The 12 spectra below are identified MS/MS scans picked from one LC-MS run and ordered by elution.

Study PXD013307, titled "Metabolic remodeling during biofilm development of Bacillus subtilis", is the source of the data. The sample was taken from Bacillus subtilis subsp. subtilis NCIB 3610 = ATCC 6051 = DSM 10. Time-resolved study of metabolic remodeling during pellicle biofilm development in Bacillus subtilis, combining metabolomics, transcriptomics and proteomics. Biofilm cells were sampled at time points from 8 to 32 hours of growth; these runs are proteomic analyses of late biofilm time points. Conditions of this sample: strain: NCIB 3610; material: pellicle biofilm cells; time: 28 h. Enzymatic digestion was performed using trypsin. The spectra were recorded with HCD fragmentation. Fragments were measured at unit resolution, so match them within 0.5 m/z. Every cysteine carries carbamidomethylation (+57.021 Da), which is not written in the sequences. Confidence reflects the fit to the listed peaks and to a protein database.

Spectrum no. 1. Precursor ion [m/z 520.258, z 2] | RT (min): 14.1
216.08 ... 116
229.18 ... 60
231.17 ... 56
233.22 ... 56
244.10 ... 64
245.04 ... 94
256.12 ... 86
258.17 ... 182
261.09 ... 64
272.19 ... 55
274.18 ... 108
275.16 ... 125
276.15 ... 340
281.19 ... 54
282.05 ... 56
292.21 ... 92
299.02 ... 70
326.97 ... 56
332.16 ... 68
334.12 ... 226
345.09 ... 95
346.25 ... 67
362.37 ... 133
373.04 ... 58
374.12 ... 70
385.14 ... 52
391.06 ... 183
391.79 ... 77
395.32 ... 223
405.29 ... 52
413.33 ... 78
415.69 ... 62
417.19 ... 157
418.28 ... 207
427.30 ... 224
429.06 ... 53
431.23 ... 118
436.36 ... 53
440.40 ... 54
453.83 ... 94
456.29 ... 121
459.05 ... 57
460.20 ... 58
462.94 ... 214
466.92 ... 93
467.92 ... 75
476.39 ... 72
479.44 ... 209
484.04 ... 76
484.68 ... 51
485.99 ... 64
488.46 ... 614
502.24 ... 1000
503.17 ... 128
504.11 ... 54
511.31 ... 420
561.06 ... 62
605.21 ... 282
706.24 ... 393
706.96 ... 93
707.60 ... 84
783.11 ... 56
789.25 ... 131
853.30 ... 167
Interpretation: DAM[Oxidation]TSGVSKK
Certainty: very high, 99%
Formula: C41H74N12O17S
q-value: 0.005
Taxon: Bacillus subtilis
Explained peaks:
y2-NH3	258.17
y2	275.16
b3	334.12
y3	362.37
b4-H2O	417.19
y8²⁺	427.30
y9²⁺	462.94
precursor-H2O²⁺	511.31
b6-H2O	561.06
y6	605.21
y7	706.24
y8	853.30

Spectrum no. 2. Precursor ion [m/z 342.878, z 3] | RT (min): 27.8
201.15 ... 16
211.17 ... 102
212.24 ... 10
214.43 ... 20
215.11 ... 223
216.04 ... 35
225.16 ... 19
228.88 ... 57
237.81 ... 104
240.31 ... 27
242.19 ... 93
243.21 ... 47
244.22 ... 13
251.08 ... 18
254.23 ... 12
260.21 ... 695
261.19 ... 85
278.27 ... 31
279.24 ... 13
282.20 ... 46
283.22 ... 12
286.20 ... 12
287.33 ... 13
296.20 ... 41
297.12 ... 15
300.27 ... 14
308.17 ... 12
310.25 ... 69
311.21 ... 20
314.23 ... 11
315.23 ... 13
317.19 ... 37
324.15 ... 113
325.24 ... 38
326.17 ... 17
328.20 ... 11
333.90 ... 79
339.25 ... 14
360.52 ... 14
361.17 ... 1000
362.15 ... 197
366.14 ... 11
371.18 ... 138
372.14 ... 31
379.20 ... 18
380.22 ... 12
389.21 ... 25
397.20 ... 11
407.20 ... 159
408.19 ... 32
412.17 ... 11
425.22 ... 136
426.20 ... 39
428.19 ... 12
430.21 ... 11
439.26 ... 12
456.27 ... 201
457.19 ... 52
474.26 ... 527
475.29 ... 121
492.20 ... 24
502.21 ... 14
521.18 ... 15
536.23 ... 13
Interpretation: LKGEPLELK
Certainty: very high, 99%
Formula: C47H83N11O14
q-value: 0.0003
Taxon: Bacillus subtilis
Explained peaks:
b4²⁺	215.11
b2	242.19
y2	260.21
b3-NH3	282.20
y3-H2O	371.18
y3-H2O iso1	372.14
y3	389.21

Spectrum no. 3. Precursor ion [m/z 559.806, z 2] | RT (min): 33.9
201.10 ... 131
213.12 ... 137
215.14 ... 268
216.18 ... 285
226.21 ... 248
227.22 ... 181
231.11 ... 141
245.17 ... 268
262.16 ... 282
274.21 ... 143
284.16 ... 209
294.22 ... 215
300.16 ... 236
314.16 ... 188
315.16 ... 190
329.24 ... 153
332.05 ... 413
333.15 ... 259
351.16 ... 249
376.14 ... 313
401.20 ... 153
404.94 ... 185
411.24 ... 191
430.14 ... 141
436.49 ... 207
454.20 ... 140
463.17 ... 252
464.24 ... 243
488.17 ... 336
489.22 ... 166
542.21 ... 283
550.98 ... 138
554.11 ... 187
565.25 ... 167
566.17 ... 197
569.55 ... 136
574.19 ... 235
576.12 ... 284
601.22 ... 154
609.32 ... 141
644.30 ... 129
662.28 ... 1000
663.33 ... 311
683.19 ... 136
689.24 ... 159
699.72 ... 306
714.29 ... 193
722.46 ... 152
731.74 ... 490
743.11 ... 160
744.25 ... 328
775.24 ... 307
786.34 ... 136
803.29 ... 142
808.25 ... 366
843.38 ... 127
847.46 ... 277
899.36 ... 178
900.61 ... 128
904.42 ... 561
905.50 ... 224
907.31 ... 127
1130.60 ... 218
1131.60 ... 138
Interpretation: TITNILSNDK
Certainty: very high, 99%
Formula: C47H83N13O18
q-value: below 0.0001
Taxon: Bacillus subtilis
Explained peaks:
b2	215.14
y2	262.16
y3	376.14
b4	430.14
y4	463.17
precursor-H2O²⁺	550.98
y5	576.12
y6	689.24
y7-NH3	786.34
y7	803.29
y8	904.42
y8 iso1	905.50

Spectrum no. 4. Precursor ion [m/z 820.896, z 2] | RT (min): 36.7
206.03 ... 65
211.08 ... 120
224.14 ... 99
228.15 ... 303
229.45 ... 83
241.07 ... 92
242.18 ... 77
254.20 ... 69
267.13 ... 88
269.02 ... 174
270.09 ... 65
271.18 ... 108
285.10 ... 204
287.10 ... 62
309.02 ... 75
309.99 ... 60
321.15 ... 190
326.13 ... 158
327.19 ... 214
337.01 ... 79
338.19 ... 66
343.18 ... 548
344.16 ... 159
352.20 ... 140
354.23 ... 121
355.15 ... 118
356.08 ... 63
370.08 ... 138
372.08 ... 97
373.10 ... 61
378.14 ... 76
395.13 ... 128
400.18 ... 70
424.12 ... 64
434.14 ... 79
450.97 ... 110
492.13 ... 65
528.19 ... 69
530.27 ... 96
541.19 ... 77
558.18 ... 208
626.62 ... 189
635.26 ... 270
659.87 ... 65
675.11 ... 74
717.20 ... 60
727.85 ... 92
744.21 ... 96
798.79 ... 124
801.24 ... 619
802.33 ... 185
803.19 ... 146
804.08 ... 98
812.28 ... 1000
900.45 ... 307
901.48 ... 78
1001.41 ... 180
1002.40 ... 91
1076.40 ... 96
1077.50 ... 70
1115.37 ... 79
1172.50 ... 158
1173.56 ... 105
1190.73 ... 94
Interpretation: LNGSPGNTVGWYGYR
Certainty: very high, 99%
Formula: C74H105N21O22
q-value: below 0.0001
Taxon: Bacillus subtilis
Explained peaks:
b2-NH3	211.08
b2	228.15
b3-H2O	267.13
b3	285.10
y2-NH3	321.15
b4-H2O	354.23
b4	372.08
y3-NH3	378.14
y3	395.13
y8-H2O²⁺	492.13
y4-NH3	541.19
y4	558.18
y11²⁺	635.26
y5	744.21
y6	801.24
y6 iso1	802.33
precursor-H2O²⁺	812.28
y7	900.45
y7 iso1	901.48
y8	1001.41
y8 iso1	1002.40
y9	1115.37
y10	1172.50
y10 iso1	1173.56

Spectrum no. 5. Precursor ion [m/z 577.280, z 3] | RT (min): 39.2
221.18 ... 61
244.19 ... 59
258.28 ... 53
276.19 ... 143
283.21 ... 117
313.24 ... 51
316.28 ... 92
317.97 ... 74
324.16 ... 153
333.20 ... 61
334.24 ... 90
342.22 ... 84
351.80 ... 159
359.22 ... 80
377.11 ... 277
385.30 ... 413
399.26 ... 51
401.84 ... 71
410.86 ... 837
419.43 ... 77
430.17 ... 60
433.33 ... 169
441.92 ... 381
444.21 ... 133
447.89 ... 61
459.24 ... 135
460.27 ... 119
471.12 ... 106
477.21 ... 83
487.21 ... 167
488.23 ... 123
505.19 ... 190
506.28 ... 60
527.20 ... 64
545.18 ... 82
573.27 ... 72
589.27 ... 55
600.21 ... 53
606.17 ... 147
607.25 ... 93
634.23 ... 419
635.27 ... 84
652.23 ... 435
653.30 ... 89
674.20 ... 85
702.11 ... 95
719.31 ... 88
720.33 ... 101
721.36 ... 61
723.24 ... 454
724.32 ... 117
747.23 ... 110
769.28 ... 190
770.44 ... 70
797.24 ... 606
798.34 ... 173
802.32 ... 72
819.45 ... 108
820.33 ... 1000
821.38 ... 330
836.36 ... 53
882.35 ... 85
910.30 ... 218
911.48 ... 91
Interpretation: YFGHEYIPAFQTEK
Certainty: very high, 99%
Formula: C83H112N18O23
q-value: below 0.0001
Taxon: Bacillus subtilis
Explained peaks:
y2	276.19
y3	377.11
b6²⁺	399.26
y7²⁺	410.86
y4-H2O or b4-H2O	487.21
y4 or b4	505.19
a5	606.17
b5	634.23
y5	652.23
y5 iso1	653.30
y6	723.24
y6 iso1	724.32
a6	769.28
b6	797.24
b6 iso1	798.34
y7-H2O	802.32
y7	820.33
y7 iso1	821.38
b7	910.30
b7 iso1	911.48

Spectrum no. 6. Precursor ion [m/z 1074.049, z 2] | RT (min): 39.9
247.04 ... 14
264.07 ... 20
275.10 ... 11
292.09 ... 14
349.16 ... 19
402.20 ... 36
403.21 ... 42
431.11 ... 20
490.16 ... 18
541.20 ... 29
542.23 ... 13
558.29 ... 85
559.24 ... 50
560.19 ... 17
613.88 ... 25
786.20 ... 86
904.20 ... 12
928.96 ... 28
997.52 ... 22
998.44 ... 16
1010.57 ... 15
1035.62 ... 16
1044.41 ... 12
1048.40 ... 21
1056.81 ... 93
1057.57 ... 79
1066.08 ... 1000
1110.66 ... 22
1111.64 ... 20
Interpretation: QYGVESQEVLNQVDRLNR
Certainty: high, 90%
Formula: C90H147N29O32
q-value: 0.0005
Taxon: Bacillus subtilis
Explained peaks:
y3	402.20
b4-NH3	431.11
y4-NH3	541.20
y4-NH3 iso1	542.23
y4	558.29
y10²⁺	613.88
y13²⁺	786.20
y16²⁺	928.96
y8-NH3	997.52
y8-NH3 iso1	998.44
y9-NH3	1110.66
y9-NH3 iso1	1111.64

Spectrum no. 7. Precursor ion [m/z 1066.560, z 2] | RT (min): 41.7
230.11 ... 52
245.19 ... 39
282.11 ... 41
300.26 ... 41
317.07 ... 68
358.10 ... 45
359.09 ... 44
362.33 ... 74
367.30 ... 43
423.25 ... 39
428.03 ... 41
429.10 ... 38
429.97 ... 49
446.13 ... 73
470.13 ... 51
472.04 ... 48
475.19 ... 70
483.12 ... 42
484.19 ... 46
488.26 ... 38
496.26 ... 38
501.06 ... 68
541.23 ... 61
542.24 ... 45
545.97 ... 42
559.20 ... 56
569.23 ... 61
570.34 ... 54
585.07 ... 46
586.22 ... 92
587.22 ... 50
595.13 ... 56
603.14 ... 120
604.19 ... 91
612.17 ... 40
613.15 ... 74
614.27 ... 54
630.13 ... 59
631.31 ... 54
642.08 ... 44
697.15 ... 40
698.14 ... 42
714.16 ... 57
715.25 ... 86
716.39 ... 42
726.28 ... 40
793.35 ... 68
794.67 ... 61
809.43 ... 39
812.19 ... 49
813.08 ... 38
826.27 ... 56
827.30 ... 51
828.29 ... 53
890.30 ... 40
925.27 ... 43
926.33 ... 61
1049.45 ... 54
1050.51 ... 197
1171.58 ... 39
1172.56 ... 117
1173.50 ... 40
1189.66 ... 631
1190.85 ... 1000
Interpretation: ALSNDELTVPTTSTVQLNTK
Certainty: high, 90%
Formula: C90H154N24O35
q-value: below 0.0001
Taxon: Bacillus subtilis
Explained peaks:
y2-H2O	230.11
a4	358.10
y4	475.19
b5-H2O	483.12
b5-NH3	484.19
b5	501.06
y5-NH3 or y11-H2O²⁺	586.22
y5	603.14
b6-H2O	612.17
b6-NH3	613.15
b6	630.13
a7	715.25
b7-NH3	726.28
b8-H2O	826.27
y8	890.30
b9-H2O	925.27
b9-NH3	926.33
y11-H2O	1171.58
y11-NH3	1172.56
y11-NH3 iso1	1173.50
y11	1189.66

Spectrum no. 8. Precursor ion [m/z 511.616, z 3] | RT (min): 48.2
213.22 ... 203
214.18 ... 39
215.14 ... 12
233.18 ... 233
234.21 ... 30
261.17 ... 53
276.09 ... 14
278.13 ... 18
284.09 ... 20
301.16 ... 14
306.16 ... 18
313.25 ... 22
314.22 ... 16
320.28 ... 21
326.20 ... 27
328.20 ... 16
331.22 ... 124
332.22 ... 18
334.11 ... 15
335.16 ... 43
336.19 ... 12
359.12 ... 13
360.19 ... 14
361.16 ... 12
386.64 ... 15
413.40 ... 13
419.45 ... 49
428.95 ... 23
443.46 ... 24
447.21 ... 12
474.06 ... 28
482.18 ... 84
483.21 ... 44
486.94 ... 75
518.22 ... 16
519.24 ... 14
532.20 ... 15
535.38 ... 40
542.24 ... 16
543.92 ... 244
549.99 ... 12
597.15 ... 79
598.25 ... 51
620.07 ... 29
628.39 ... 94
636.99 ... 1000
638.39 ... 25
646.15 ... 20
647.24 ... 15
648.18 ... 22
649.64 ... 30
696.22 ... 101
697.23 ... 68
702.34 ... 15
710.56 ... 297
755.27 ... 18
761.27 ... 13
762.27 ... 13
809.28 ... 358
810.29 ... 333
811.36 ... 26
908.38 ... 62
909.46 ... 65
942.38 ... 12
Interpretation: LFWNSLNVIDRR
Certainty: very high, 99%
Formula: C70H109N21O18
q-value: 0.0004
Taxon: Bacillus subtilis
Explained peaks:
a2	233.18
b2	261.17
y2-H2O	313.25
y2	331.22
y7²⁺	443.46
y8²⁺	486.94
y9²⁺	543.92
y10²⁺	636.99
b5	648.18
y11²⁺	710.56

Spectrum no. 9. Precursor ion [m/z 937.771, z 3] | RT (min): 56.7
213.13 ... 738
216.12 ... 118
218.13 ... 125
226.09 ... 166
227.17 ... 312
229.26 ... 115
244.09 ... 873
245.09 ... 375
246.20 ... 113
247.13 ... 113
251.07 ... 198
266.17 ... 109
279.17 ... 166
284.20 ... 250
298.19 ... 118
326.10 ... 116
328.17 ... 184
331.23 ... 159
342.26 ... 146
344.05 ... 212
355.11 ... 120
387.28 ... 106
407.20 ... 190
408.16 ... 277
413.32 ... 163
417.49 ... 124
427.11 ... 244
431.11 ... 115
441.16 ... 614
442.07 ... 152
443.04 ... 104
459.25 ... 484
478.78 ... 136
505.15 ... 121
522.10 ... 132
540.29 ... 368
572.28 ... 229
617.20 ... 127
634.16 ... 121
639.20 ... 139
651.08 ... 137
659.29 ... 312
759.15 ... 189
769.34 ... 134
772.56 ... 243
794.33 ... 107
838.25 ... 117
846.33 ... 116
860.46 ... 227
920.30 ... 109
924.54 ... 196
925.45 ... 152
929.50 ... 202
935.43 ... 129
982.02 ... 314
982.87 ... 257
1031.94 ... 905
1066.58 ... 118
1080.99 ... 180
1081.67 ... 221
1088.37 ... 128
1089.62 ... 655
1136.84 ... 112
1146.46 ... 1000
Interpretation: DQYDEVVDEMASYAESLRQGAGLHK
Certainty: very high, 99%
Formula: C119H183N33O44S
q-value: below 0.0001
Taxon: Bacillus subtilis
Explained peaks:
a2	216.12
b2-H2O	226.09
b2	244.09
y2-H2O	266.17
y2	284.20
b3	407.20
b4-NH3	505.15
b4	522.10
y12²⁺ or b5-NH3	634.16
b5	651.08
y14²⁺	759.15
y15²⁺	794.33
y17²⁺	924.54
y18²⁺	982.02
y19²⁺	1031.94
y10	1066.58
y20²⁺	1080.99

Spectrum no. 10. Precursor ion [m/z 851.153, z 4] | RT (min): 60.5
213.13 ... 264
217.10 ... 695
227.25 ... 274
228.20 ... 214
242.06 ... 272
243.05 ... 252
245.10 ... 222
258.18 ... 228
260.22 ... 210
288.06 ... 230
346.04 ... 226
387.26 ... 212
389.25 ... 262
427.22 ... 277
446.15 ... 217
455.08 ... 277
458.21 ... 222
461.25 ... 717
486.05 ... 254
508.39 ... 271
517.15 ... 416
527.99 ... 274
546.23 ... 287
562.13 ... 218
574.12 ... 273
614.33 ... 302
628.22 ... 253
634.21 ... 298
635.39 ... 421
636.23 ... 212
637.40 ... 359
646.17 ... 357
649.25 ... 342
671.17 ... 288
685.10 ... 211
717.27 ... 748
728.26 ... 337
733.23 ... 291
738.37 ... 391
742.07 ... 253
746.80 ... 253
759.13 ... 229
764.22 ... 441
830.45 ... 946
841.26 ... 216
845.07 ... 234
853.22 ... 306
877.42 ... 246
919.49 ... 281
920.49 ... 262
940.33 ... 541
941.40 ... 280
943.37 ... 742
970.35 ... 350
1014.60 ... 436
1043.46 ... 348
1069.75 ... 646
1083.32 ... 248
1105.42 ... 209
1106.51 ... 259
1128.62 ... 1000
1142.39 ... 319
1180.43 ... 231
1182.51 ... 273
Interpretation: EHTACEIELPEPVSNGFPDVDTSIDFDVLR
Certainty: high, 90%
Formula: C148H225N37O53S
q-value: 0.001
Taxon: Bacillus subtilis
Explained peaks:
y2	288.06
y3	387.26
y5	649.25
b6	728.26
y6	764.22
b7	841.26
b15-H2O²⁺	845.07
y7	877.42
b8	970.35
b9	1083.32
y10 or b10	1180.43

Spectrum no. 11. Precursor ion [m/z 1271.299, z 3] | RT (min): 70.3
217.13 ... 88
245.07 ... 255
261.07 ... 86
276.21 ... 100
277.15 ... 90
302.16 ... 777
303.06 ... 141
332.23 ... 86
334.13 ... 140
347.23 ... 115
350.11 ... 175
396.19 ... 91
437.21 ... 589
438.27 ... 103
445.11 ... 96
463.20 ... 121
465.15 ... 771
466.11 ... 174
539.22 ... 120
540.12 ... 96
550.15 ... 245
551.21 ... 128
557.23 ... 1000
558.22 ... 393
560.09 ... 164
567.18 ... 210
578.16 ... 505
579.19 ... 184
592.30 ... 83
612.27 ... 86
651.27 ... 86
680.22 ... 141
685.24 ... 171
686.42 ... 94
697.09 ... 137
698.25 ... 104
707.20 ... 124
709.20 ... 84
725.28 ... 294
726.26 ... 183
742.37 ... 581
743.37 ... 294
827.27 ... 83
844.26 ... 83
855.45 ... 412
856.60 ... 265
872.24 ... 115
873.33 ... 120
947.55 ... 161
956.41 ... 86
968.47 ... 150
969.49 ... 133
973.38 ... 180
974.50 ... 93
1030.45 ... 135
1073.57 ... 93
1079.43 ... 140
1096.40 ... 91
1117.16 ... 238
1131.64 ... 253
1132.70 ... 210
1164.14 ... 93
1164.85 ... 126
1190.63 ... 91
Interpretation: DEGYLFFTPDSDVHSQETLDAALEYLLGKPLAEK
Certainty: high, 90%
Formula: C173H259N39O58
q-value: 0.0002
Taxon: Bacillus subtilis
Explained peaks:
a2	217.13
b2	245.07
y2	276.21
b3	302.16
y3	347.23
b4	465.15
b4 iso1	466.11
y5	557.23
y5 iso1	558.22
b5	578.16
b5 iso1	579.19
b6	725.28
y7	742.37
y7 iso1	743.37
y8	855.45
y8 iso1	856.60
b7	872.24
y9	968.47
b8	973.38
b8 iso1	974.50
y10	1131.64
y10 iso1	1132.70

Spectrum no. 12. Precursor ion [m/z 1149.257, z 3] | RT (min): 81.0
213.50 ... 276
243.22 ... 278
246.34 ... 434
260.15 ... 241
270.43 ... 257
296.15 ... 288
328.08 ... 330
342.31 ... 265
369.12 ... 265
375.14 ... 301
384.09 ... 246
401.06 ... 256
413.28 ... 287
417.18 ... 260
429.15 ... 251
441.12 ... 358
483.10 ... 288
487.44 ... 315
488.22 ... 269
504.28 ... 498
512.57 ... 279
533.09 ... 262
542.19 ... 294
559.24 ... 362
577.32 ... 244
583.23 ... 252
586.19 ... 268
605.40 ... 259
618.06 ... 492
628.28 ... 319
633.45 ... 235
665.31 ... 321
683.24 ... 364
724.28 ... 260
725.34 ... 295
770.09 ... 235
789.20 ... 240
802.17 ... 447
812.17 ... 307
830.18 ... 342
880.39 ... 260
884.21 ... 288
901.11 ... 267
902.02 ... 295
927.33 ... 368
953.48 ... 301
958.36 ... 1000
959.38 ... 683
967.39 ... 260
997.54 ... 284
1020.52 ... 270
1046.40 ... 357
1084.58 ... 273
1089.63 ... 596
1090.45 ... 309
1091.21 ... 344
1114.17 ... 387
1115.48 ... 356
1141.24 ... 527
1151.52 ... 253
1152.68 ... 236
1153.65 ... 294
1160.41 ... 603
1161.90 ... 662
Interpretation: RIVTDFYAGELLSVGANVVGSGSWSFDNPFLK
Certainty: high, 90%
Formula: C159H237N39O47
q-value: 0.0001
Taxon: Bacillus subtilis
Explained peaks:
y2-NH3	243.22
y2	260.15
b3	369.12
y4	504.28
b9²⁺	512.57
b11²⁺	633.45
y7	880.39
b18²⁺	953.48
y8	967.39
y21²⁺	1091.21
y9	1153.65